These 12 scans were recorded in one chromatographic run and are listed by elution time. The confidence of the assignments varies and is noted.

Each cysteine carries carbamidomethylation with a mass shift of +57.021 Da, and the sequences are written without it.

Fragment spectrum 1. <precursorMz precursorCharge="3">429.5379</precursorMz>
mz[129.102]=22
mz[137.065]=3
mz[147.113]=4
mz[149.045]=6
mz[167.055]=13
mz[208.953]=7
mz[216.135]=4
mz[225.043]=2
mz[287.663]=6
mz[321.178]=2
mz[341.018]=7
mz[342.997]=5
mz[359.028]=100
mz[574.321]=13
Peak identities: {"y1 +K": 147.113, "y3 +SS": 321.178, "y6 +PGV": 574.321, "y6²⁺": 287.663, "b2 +KS": 216.135, "y1-H2O": 129.102}
Proposed peptide: KSS[Phospho]DSKPGVSSK
Conf.: 40%
Other contenders: KSSDS[Phospho]KPGVSSK, 30%; KS[Phospho]SDSKPGVSSK, 20%
Too few site-determining ions to place the modification firmly.

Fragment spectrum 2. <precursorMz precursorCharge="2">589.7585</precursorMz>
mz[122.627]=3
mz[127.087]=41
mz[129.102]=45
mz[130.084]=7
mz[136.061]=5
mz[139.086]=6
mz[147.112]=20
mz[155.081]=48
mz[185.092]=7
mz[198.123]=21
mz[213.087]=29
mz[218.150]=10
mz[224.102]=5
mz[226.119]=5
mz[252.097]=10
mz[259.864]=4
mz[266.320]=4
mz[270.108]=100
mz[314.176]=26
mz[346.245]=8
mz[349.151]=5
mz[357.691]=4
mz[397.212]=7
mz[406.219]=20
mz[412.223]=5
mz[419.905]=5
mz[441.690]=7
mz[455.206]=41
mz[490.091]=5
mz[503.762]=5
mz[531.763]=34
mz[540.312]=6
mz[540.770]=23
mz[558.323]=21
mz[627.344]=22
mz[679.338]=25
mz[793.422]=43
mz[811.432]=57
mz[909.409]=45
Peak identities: {"y1 +K": 147.112, "y2 +A": 218.150, "y3 +K": 346.245, "y5 +PD": 558.323, "y8 +PSS[Phospho]": 909.409, "y8²⁺": 455.206, "b2 +GP": 155.081, "b3 +D": 270.108, "y1-H2O": 129.102, "y1-NH3": 130.084, "y5-H2O": 540.312, "y6-H3PO4": 627.344, "y6-H3PO4²⁺": 314.176, "y7-H3PO4²⁺": 357.691, "y8-H3PO4": 811.432, "y8-H3PO4²⁺": 406.219, "b3-H2O": 252.097, "b4-H2O": 349.151, "a2": 127.087, "parent-H3PO4²⁺": 540.770, "int. PS": 185.092, "int. PD": 213.087}
Proposed peptide: GPDPSS[Phospho]PDKAK
Conf.: 98%

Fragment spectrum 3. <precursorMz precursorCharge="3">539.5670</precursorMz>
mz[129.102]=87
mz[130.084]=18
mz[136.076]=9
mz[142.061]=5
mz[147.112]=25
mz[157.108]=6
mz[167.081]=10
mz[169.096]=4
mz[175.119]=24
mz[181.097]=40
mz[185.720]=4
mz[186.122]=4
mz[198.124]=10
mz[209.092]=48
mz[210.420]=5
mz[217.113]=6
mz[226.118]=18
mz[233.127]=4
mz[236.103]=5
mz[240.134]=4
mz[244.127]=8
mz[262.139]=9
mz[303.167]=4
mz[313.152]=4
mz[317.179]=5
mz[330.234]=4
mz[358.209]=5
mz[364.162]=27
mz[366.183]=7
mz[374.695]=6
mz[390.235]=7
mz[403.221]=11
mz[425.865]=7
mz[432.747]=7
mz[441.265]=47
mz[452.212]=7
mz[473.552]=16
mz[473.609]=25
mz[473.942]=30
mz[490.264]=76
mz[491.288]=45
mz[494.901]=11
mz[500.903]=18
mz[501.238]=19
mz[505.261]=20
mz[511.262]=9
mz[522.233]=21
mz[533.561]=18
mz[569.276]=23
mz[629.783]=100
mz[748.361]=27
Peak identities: {"y1 +K": 147.112, "y2 +D": 262.139, "y3 +K": 390.235, "y4 +D": 505.261, "y5²⁺ +K": 317.179, "y6²⁺ +D": 374.695, "y9²⁺ +PYE": 569.276, "b2 +QP": 226.118, "b3 +S": 313.152, "y1-H2O": 129.102, "y1-NH3": 130.084, "y2-H2O": 244.127, "y6-NH3²⁺": 366.183, "b2-NH3": 209.092, "a2": 198.124, "parent-H2O³⁺": 533.561, "Imm-Y": 136.076}
Proposed peptide: QPSS[Phospho]PYEDKDKDK
Conf.: 90%
Other contenders: QPS[Phospho]SPYEDKDKDK, 5%
Too few site-determining ions to place the modification firmly.

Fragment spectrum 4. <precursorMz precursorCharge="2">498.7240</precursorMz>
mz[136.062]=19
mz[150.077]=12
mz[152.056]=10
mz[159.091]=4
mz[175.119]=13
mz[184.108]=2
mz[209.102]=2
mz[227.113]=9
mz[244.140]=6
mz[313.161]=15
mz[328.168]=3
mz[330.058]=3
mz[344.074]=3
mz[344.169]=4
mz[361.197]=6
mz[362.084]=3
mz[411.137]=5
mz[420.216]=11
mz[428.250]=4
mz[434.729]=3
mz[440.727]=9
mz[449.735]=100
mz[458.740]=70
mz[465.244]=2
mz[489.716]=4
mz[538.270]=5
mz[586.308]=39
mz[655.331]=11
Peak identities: {"y1 +R": 175.119, "y2 +W": 361.197, "y4 +PQ": 586.308, "b2 +SR": 244.140, "b3 +S[Phospho]": 411.137, "y2-NH3": 344.169, "y5-H3PO4": 655.331, "y5-H3PO4²⁺": 328.168, "b2-NH3": 227.113, "b3-H3PO4": 313.161, "b5-H3PO4": 538.270, "parent-H3PO4²⁺": 449.735, "parent-H2O²⁺": 489.716, "Imm-W": 159.091}
Proposed peptide: SRS[Phospho]PQWR
Conf.: 99%

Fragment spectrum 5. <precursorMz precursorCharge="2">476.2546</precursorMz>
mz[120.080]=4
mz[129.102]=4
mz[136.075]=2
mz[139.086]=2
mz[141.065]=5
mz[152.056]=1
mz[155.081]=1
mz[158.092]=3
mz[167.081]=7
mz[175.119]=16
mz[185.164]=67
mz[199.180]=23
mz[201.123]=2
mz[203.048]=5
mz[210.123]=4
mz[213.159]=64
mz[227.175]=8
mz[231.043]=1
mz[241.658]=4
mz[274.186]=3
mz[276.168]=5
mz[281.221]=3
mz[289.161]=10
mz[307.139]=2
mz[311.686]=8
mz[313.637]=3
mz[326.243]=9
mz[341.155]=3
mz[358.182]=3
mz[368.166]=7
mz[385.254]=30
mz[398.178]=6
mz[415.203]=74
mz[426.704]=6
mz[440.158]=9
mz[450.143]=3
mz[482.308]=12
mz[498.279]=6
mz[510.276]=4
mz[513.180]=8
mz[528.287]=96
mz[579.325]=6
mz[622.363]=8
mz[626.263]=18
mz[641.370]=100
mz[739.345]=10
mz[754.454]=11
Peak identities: {"y1 +R": 175.119, "y3 +GG": 289.161, "y5 +GS[Phospho]": 513.180, "y6 +I": 626.263, "y6²⁺": 313.637, "y7 +I": 739.345, "b2 +VL": 213.159, "b3 +I": 326.243, "y1-NH3": 158.092, "y4-H3PO4": 358.182, "y5-H3PO4": 415.203, "y6-H3PO4": 528.287, "y7-H3PO4": 641.370, "y8-H3PO4": 754.454, "a2": 185.164, "int. LI-CO": 199.180, "int. LI": 227.175}
Proposed peptide: VLIIGS[Phospho]GGR
Conf.: 99%

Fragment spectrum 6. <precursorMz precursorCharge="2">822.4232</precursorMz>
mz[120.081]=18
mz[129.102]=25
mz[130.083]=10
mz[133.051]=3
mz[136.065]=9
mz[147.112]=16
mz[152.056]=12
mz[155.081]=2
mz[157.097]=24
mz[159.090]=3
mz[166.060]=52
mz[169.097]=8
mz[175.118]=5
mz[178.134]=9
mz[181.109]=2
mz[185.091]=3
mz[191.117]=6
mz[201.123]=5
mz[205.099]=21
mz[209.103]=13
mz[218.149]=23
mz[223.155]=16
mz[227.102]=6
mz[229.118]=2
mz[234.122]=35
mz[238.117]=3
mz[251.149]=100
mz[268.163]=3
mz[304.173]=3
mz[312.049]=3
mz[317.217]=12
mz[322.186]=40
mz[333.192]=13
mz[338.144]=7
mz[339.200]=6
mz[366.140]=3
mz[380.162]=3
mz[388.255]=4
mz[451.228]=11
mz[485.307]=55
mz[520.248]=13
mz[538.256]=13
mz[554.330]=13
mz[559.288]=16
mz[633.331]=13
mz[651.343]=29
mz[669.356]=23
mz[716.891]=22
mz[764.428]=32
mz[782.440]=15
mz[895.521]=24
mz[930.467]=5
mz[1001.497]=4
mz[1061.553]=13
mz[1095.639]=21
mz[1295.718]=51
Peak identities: {"y1 +K": 147.112, "y2 +A": 218.149, "y3 +V": 317.217, "y4 +A": 388.255, "y5 +P": 485.307, "b2 +IH": 251.149, "b3 +A": 322.186, "b4 +E": 451.228, "b5 +S": 538.256, "b6 +L": 651.343, "b7 +L": 764.428, "y1-H2O": 129.102, "y2-NH3": 201.123, "y6-H3PO4": 554.330, "y7-H3PO4": 669.356, "y8-H3PO4": 782.440, "y9-H3PO4": 895.521, "y11-H3PO4": 1095.639, "y13-H3PO4": 1295.718, "y14-H3PO4²⁺": 716.891, "b3-H2O": 304.173, "b5-H2O": 520.248, "b6-H2O": 633.331, "b10-H3PO4": 1061.553, "a2": 223.155, "int. PA": 169.097, "int. HA-CO": 181.109, "int. HA": 209.103, "int. LD": 229.118, "int. PAV": 268.163, "int. HAE": 338.144, "int. PAVA": 339.200}
Proposed peptide: IHAESLLLDS[Phospho]PAVAK
Conf.: 99%

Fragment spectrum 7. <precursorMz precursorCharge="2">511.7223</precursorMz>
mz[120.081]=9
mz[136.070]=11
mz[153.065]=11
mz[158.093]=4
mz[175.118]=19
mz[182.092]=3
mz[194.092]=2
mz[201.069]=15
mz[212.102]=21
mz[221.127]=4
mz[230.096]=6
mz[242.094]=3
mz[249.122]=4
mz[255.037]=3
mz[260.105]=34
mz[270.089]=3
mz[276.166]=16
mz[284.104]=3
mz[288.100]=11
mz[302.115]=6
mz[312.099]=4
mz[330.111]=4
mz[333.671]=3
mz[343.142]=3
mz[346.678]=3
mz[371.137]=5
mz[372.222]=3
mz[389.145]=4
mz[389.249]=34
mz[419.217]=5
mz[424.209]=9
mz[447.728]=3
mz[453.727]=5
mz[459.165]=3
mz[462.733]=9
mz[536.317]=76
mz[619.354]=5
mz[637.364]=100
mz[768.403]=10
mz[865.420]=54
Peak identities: {"y1 +R": 175.118, "y2 +T": 276.166, "y3 +L": 389.249, "y4 +F": 536.317, "y5 +T": 637.364, "y6 +M": 768.403, "b2 +SS[Phospho]": 255.037, "y1-NH3": 158.093, "y3-NH3": 372.222, "y5-H2O": 619.354, "y7-H3PO4²⁺": 419.217, "b3-H3PO4": 288.100, "b4-H3PO4": 389.145, "parent-H3PO4²⁺": 462.733, "int. TF-CO": 221.127, "int. TF": 249.122, "Imm-F": 120.081}
Proposed peptide: SS[Phospho]MTFLTR
Conf.: 90%
Other contenders: S[Phospho]SMTFLTR, 10%
Too few site-determining ions to place the modification firmly.

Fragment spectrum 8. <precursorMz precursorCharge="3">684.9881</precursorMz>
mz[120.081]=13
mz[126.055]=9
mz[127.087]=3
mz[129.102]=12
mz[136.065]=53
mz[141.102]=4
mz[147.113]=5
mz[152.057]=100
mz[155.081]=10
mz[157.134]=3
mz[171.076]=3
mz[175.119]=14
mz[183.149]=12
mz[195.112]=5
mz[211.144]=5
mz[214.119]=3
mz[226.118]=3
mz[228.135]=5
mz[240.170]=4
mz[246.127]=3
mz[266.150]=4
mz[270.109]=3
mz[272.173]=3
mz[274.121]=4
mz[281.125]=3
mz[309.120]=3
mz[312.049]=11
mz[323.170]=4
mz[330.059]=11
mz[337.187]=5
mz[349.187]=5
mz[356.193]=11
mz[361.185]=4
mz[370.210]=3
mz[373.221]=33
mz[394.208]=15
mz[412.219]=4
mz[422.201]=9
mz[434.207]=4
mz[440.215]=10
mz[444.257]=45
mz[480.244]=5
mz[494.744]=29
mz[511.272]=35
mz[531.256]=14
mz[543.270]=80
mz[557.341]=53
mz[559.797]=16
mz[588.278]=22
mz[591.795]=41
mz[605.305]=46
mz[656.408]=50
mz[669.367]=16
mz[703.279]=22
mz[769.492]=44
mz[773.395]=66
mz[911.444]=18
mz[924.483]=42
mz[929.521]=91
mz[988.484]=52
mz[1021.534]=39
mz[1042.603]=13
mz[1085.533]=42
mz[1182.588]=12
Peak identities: {"y1 +K": 147.113, "y8": 988.484, "y8²⁺": 494.744, "y9 +P": 1085.533, "y9²⁺": 543.270, "y10 +P": 1182.588, "y10²⁺": 591.795, "b7": 703.279, "y1-H2O": 129.102, "y4-CH4SO": 480.244, "y8-CH4SO": 924.483, "y9-CH4SO": 1021.534, "y9-CH4SO²⁺": 511.272, "y10-CH4SO²⁺": 559.797, "b7-H3PO4": 605.305, "b9-H3PO4": 773.395, "int. GPA": 226.118, "int. PAP": 266.150, "int. PGPA": 323.170, "Imm-F": 120.081}
Proposed peptide: QGPVS[Phospho]PGPAPPPSFIM[Oxidation]SYK
Conf.: 90%
Probable co-eluting peptide: GDGPICLVLAPTR, charge 2, m/z 684.87; its peaks: y1 175.119, y3 373.221, b5 440.215, y4 444.257, y5 557.341, y6 656.408, y7 769.492, y8 929.521, y9 1042.603

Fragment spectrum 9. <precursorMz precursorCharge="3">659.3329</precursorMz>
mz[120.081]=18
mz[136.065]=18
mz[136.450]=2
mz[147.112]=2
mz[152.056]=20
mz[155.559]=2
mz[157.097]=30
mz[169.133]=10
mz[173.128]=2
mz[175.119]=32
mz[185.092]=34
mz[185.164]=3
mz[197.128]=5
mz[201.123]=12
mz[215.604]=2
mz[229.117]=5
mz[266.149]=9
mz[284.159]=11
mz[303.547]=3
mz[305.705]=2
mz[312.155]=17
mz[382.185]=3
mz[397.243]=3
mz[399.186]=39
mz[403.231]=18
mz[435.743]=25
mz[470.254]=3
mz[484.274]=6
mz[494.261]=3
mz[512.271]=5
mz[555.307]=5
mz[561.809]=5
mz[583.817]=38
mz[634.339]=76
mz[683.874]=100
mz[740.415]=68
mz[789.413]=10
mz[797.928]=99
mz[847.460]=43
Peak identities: {"y1 +R": 175.119, "y3 +LD": 403.231, "y7²⁺": 435.743, "y14²⁺": 789.413, "b2 +SP": 185.092, "b3 +V": 284.159, "b4 +D": 399.186, "b5 +I": 512.271, "y8-H3PO4²⁺": 470.254, "y10-H3PO4²⁺": 555.307, "y11-H3PO4²⁺": 583.817, "y12-H3PO4²⁺": 634.339, "y13-H3PO4²⁺": 683.874, "y14-H3PO4²⁺": 740.415, "y15-H3PO4²⁺": 797.928, "y16-H3PO4²⁺": 847.460, "b3-H2O": 266.149, "b5-H2O": 494.261, "a2": 157.097, "a5": 484.274, "int. PV-CO": 169.133, "int. VT-CO": 173.128, "int. PV": 197.128, "int. VT": 201.123, "int. DI": 229.117, "int. PVD": 312.155}
Proposed peptide: SPVDIVTGGIS[Phospho]PVRDLDR
Conf.: 99%

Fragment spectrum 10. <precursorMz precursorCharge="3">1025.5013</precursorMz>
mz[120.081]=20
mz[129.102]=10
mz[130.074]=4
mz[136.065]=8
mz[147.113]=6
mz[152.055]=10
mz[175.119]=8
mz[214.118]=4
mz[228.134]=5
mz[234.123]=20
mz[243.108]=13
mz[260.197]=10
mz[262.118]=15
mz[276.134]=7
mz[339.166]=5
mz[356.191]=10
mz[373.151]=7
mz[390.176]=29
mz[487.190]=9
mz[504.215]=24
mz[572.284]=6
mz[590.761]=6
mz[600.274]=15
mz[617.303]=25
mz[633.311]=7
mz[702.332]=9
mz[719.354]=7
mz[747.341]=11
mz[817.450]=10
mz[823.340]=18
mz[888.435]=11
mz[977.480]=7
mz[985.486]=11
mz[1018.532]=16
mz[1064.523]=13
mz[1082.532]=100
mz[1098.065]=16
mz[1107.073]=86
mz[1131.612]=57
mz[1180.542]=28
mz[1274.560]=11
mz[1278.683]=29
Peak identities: {"y1 +K": 147.113, "y2 +L": 260.197, "y5 +EED": 633.311, "y10²⁺": 590.761, "b2 +NF": 262.118, "b3 +Q": 390.176, "b4 +N": 504.215, "b5 +I": 617.303, "y1-H2O": 129.102, "y6-H3PO4": 702.332, "y8-H3PO4": 888.435, "y9-H3PO4": 985.486, "y10-H3PO4": 1082.532, "y21-H3PO4²⁺": 1107.073, "b3-NH3": 373.151, "b4-NH3": 487.190, "b5-NH3": 600.274, "b6-NH3": 747.341, "a2": 234.123, "int. NI": 228.134, "int. QN": 243.108, "int. FQ": 276.134, "int. QNI": 356.191, "Imm-F": 120.081}
Proposed peptide: NFQNIFPPSATLHLSNIPPSVS[Phospho]EEDLK
Conf.: 70%
Other contenders: NFQNIFPPSATLHLSNIPPS[Phospho]VSEEDLK, 20%
Too few site-determining ions to place the modification firmly.

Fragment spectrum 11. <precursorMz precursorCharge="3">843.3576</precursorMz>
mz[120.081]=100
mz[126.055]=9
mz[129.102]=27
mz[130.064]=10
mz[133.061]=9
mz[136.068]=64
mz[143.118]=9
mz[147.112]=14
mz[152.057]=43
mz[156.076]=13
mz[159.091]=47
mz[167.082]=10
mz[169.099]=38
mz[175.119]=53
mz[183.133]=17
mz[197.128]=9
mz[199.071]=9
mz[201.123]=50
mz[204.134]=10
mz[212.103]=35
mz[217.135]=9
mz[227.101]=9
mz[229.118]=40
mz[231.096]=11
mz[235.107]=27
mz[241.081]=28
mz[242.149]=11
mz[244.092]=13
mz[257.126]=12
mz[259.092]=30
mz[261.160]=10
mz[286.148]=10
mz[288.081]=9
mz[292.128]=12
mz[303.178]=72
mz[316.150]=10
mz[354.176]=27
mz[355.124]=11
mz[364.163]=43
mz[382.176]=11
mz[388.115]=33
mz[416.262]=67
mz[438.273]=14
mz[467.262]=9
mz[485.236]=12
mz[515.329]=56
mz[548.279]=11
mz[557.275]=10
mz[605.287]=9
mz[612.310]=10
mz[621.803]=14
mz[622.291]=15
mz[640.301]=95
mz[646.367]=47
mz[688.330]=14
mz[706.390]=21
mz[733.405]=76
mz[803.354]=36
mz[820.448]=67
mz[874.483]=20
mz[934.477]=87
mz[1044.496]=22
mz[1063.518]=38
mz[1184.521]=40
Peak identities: {"y1 +R": 175.119, "y3 +GA": 303.178, "y4 +L": 416.262, "y5 +V": 515.329, "y6 +M": 646.367, "y7 +S": 733.405, "y9 +NS": 934.477, "y10 +E": 1063.518, "b2 +FS": 235.107, "b3 +F": 382.176, "y3-NH3": 286.148, "b3-H2O": 364.163, "int. TE": 231.096, "int. EE-H2O": 241.081, "int. LGA": 242.149, "int. EN": 244.092, "int. EE": 259.092, "int. FL": 261.160, "Imm-F": 120.081}
Proposed peptide: FSFLAS[Phospho]DTEEEEENSSMVLGAR
Conf.: 65%
Other contenders: FSFLASDT[Phospho]EEEEENSSMVLGAR, 30%
Too few site-determining ions to place the modification firmly.

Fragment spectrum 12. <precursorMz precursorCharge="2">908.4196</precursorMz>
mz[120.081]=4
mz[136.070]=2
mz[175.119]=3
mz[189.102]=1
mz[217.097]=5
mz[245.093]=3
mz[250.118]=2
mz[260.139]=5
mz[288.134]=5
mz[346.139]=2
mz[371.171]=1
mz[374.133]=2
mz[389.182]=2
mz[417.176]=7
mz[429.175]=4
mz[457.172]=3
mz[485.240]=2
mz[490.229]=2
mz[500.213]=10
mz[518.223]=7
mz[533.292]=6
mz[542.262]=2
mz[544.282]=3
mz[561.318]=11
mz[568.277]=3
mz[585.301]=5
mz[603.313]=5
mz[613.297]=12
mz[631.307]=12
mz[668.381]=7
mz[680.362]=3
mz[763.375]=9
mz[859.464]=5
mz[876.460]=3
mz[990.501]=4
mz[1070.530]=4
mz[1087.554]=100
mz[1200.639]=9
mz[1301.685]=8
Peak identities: {"y1 +R": 175.119, "y4 +LCL": 561.318, "y6 +SD": 763.375, "y7 +I": 876.460, "y8 +N": 990.501, "y9 +P": 1087.554, "y9²⁺": 544.282, "y10 +L": 1200.639, "y11 +T": 1301.685, "y9-NH3": 1070.530, "b3-H3PO4": 288.134, "b4-H3PO4": 417.176, "b5-H3PO4": 518.223, "b6-H3PO4": 631.307, "Imm-F": 120.081}
Proposed peptide: AS[Phospho]FETLPNISDLCLR
Conf.: 99%

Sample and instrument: The specimen is from Homo sapiens. Conditions of this sample: material: cancer cell line. The peptides result from digestion with trypsin. Analysis was carried out on Q Exactive Plus.